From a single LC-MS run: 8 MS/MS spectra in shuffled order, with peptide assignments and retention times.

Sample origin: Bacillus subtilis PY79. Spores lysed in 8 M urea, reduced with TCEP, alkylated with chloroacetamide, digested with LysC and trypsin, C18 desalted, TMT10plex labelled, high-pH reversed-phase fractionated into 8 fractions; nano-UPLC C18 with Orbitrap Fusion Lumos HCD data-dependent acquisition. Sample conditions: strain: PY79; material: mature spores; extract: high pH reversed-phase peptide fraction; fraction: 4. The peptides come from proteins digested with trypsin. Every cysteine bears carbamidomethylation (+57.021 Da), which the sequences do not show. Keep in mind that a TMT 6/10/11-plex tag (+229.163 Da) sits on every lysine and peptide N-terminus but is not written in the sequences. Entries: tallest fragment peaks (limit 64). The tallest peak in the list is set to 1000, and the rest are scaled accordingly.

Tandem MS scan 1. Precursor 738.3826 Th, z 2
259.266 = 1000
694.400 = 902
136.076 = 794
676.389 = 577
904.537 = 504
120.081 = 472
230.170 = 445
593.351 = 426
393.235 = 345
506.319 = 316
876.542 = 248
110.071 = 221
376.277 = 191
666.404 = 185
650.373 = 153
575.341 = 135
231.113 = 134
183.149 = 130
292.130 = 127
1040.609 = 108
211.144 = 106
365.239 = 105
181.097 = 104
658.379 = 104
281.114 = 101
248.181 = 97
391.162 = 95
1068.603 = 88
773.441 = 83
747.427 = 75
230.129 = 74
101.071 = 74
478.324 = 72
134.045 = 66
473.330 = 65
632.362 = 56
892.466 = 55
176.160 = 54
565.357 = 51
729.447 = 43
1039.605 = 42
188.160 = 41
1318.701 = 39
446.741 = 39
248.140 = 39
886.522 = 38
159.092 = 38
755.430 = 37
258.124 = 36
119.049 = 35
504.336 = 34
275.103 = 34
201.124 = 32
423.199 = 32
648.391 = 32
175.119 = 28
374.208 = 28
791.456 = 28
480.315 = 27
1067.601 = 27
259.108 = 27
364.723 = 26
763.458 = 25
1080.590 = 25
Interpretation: YLSTPLYQFD
Match confidence: 99%
Assigned peaks: 694.40 b4, 136.08 imm. Y, 676.39 b4-H2O, 904.54 b6, 120.08 imm. F, 230.17 cleaved tag, 593.35 b3, 393.24 b1, 506.32 b2, 876.54 a6, 666.40 a4, 575.34 b3-H2O, 183.15 int PL-CO, 292.13 int YQ, 211.14 int PL, 365.24 a1, 281.11 y2, 391.16 y3-H2O, 773.44 b5-H2O, 101.07 imm. Q, 478.32 a2, 134.05 y1, 565.36 a3, 1039.61 a7, 886.52 b6-H2O, 201.12 int LS, 374.21 int PLY, 791.46 b5, 1067.60 b7, 763.46 a5
Retention time: 85.3 min

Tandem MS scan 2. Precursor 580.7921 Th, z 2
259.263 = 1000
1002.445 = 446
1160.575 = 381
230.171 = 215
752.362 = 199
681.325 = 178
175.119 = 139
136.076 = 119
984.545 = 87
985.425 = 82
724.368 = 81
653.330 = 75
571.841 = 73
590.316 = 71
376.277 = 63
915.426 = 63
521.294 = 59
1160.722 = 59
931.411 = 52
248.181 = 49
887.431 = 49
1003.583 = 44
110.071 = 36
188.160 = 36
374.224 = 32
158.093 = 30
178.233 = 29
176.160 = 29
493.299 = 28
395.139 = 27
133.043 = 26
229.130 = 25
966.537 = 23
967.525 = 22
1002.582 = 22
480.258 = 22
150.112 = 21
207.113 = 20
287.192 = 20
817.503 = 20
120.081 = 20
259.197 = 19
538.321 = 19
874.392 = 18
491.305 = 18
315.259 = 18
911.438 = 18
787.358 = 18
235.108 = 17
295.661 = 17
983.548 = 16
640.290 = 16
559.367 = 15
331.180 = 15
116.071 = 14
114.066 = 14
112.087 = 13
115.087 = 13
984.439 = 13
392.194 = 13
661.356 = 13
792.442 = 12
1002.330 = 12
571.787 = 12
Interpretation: GSFCAYAR
Match confidence: 99%
Assigned peaks: 1160.58 parent, 230.17 cleaved tag, 752.36 b5, 681.33 b4, 175.12 y1, 136.08 imm. Y, 724.37 a5, 653.33 a4, 915.43 b6, 521.29 b3, 887.43 a6, 374.22 b2, 158.09 y1-NH3, 493.30 a3, 395.14 int SFC, 133.04 imm. C(cam), 229.13 y2-NH3, 480.26 y4, 287.19 b1, 120.08 imm. F, 259.20 a1, 874.39 y7, 787.36 y6, 640.29 y5, 112.09 imm. R-NH3, 392.19 y3-NH3, 571.79 parent-H2O(2+)
Retention time: 32.2 min

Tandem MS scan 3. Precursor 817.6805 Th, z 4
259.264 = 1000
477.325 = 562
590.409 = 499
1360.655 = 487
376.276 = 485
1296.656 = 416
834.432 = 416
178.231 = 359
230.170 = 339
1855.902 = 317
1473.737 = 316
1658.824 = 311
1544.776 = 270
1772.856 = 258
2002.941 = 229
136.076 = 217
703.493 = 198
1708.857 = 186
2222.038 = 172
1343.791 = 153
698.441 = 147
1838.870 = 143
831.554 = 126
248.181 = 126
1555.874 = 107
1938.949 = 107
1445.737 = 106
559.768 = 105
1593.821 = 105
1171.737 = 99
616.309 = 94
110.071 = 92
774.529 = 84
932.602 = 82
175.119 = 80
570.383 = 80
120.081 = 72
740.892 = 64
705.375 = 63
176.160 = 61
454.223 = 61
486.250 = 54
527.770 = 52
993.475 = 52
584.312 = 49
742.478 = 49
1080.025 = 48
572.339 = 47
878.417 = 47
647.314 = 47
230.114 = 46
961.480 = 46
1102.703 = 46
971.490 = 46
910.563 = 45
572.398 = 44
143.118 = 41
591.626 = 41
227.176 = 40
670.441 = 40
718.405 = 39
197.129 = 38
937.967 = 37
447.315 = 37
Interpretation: ARDFDHM[Oxidation]LEIANNTEYGLTGALLTK
Match confidence: 99%
Assigned peaks: 477.33 y2, 590.41 y3, 1360.66 b9, 376.28 y1, 1296.66 b9-CH4SO, 834.43 b5, 230.17 cleaved tag, 1855.90 b14-H2O, 1473.74 b10, 1658.82 b12, 1544.78 b11, 1772.86 b13, 2002.94 b15, 136.08 imm. Y, 703.49 y4, 1708.86 b13-CH4SO, 831.55 y6, 1938.95 b15-CH4SO, 1445.74 a10, 559.77 b7(2+), 616.31 b8(2+), 110.07 imm. H, 774.53 y5, 932.60 y7, 120.08 imm. F, 454.22 b9(3+), 486.25 b6(2+), 993.48 b15-NH3(2+), 572.34 b3, 878.42 b13-NH3(2+), 230.11 int TGA, 1102.70 y9, 971.49 b6, 572.40 y3-H2O, 591.63 b13(3+), 227.18 int LL
Retention time: 80.1 min

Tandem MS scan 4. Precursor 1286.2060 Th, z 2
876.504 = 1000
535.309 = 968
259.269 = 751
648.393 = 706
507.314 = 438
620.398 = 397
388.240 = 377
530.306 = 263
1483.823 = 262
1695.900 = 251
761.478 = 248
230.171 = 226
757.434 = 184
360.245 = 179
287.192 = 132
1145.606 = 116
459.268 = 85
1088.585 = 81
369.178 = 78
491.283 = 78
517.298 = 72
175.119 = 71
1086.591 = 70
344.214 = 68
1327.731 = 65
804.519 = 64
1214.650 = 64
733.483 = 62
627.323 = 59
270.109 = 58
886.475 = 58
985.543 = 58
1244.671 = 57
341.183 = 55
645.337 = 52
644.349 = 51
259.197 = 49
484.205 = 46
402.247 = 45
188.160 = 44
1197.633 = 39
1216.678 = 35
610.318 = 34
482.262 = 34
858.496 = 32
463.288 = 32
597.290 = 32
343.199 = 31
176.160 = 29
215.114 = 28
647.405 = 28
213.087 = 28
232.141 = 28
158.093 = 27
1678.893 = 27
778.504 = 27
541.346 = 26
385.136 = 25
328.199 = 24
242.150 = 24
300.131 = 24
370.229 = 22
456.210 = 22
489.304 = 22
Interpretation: GTFIIDPDGVIQTVEINAGGIGR
Match confidence: 99%
Assigned peaks: 876.50 b6, 535.31 b3, 648.39 b4, 507.31 a3, 620.40 a4, 388.24 b2, 530.31 y6, 1483.82 y15, 1695.90 y17, 761.48 b5, 230.17 cleaved tag, 757.43 y8, 360.25 a2, 287.19 b1, 1145.61 b9, 459.27 y5, 1088.59 b8, 369.18 int PDGV, 517.30 b3-H2O, 175.12 y1, 1086.59 y11, 1327.73 y13, 1214.65 y12, 733.48 a5, 627.32 y7-NH3, 270.11 int PDG, 886.48 y9, 985.54 y10, 1244.67 b10, 644.35 y7, 259.20 a1, 402.25 y4, 1197.63 y12-NH3, 1216.68 a10, 610.32 int PDGVIQ, 482.26 int PDGVI, 858.50 b6-H2O, 343.20 int IQT, 215.11 y2-NH3, 213.09 int DP, 232.14 y2, 158.09 y1-NH3, 1678.89 y17-NH3, 385.14 int DPDG, 328.20 y3-NH3, 242.15 int IQ, 300.13 int NAGG, 370.23 b2-H2O
Retention time: 106.3 min

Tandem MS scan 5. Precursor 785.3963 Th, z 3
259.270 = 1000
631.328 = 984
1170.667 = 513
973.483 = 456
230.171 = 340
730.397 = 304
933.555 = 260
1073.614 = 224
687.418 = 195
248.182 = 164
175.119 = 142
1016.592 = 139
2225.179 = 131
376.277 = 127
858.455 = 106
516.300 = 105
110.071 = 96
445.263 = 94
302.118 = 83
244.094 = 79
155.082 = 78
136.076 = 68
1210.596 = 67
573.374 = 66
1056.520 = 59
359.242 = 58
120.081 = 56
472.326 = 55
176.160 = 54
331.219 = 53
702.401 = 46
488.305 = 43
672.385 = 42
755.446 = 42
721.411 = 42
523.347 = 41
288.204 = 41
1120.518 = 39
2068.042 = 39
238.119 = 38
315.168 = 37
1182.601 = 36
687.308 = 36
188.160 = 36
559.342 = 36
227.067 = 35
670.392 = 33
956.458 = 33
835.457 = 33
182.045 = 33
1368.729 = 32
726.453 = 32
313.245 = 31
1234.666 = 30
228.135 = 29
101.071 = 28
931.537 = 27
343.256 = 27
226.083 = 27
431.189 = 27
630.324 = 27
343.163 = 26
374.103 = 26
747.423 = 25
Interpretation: TNADVQDM[Oxidation]PGM[Oxidation]FVNTLALR
Match confidence: 99%
Assigned peaks: 631.33 b4, 1170.67 y11-CH4SO, 973.48 b7, 230.17 cleaved tag, 730.40 b5, 933.56 y8, 1073.61 y10-CH4SO, 687.42 y6, 175.12 y1, 1016.59 y9-CH4SO, 858.46 b6, 516.30 b3, 445.26 b2, 302.12 int M[Oxidation]PG, 244.09 int QD, 155.08 int PG, 1210.60 b10-CH4SO, 573.37 y5, 1056.52 b8-CH4SO, 359.24 y3, 120.08 imm. F, 472.33 y4, 331.22 b1, 702.40 a5, 488.31 a3, 288.20 y2, 1120.52 b8, 315.17 int VNT, 670.39 y6-NH3, 956.46 b7-NH3, 1234.67 y11, 228.14 int VQ, 101.07 imm. Q, 343.16 int DVQ
Retention time: 67.0 min

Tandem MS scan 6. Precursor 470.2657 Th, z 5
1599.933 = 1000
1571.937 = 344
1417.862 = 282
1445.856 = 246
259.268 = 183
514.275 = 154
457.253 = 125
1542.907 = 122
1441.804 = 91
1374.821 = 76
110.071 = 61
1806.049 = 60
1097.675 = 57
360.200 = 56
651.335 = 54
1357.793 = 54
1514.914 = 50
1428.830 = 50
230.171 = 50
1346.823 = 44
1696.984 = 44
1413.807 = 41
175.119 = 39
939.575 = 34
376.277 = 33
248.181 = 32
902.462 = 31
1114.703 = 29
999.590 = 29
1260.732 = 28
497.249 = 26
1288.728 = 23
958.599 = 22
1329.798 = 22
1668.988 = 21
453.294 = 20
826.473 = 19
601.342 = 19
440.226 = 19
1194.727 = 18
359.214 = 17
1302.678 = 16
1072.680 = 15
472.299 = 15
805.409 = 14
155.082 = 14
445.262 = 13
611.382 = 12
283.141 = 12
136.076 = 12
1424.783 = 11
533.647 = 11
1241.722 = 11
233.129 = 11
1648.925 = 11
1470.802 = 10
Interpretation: ELEKRPYAPGPHGPGQR
Match confidence: 99%
Assigned peaks: 1599.93 b10, 1571.94 a10, 1417.86 a8, 1445.86 b8, 514.28 y5, 457.25 y4, 1542.91 b9, 1374.82 b7, 110.07 imm. H, 1097.68 b5-NH3, 360.20 y3, 651.34 y6, 1357.79 b7-NH3, 1514.91 a9, 1428.83 b8-NH3, 230.17 cleaved tag, 1346.82 a7, 1696.98 b11, 175.12 y1, 902.46 y9, 1114.70 b5, 497.25 y5-NH3, 958.60 b4, 1668.99 a11, 601.34 b3, 440.23 y4-NH3, 1194.73 b6-NH3, 359.21 b1, 472.30 b2, 805.41 y8, 155.08 int PG, 283.14 int PGQ, 136.08 imm. Y
Retention time: 28.6 min

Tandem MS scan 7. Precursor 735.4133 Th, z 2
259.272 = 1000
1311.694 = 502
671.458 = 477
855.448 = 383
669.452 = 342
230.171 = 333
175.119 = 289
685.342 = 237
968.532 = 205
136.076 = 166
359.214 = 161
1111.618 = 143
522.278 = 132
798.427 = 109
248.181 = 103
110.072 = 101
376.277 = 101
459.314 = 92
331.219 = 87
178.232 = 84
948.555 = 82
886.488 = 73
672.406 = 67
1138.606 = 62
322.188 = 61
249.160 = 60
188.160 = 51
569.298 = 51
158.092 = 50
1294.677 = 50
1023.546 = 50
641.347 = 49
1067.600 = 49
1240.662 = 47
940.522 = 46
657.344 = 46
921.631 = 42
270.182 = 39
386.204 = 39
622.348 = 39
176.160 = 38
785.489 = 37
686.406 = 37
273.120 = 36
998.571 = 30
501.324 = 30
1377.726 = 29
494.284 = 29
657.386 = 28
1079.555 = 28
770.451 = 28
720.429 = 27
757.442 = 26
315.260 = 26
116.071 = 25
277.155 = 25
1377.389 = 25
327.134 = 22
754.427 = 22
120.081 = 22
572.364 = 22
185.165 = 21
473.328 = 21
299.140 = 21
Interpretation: EYYIGLVLDR
Match confidence: 99%
Assigned peaks: 855.45 b5, 230.17 cleaved tag, 175.12 y1, 685.34 b3, 968.53 b6, 136.08 imm. Y, 359.21 b1, 1111.62 y9, 522.28 b2, 798.43 b4, 331.22 a1, 948.56 y8, 672.41 y6, 158.09 y1-NH3, 1067.60 b7, 657.34 a3, 270.18 int GLV, 386.20 y3-NH3, 785.49 y7, 273.12 y2-NH3, 494.28 a2
Retention time: 78.7 min

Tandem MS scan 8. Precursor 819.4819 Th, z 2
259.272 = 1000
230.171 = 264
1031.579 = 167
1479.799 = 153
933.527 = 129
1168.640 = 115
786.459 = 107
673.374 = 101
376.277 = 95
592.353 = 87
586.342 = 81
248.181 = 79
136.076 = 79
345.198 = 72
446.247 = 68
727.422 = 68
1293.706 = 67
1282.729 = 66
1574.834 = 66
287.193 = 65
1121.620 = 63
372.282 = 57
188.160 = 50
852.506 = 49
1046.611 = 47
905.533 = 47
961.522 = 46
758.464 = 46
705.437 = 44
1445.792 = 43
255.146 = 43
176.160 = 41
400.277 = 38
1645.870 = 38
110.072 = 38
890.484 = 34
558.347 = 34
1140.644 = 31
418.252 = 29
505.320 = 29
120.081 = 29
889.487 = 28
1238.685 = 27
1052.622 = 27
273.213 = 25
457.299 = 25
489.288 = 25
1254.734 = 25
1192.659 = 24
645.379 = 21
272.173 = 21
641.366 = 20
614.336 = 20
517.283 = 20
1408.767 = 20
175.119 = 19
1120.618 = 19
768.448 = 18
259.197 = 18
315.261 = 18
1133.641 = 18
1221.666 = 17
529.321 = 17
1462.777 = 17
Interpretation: GIGESLFISEK
Match confidence: 99%
Assigned peaks: 230.17 cleaved tag, 933.53 b7, 786.46 b6, 673.37 b5, 376.28 y1, 592.35 y3, 586.34 b4, 287.19 b1, 372.28 a2, 852.51 y5, 1046.61 b8, 905.53 a7, 758.46 a6, 705.44 y4, 400.28 b2, 558.35 a4, 505.32 y2, 120.08 imm. F, 1238.69 y9, 1052.62 y7, 457.30 b3, 645.38 a5, 768.45 b6-H2O, 259.20 a1, 1133.64 b9, 1221.67 y9-NH3
Likely also present: DTAPLYAVASFPR [z=2] - 175.12 y1, 272.17 y2, 446.25 b2, 517.28 b3, 614.34 b4, 727.42 b5, 890.48 b6, 961.52 b7, 1120.62 y10, 1462.78 b12
Retention time: 71.3 min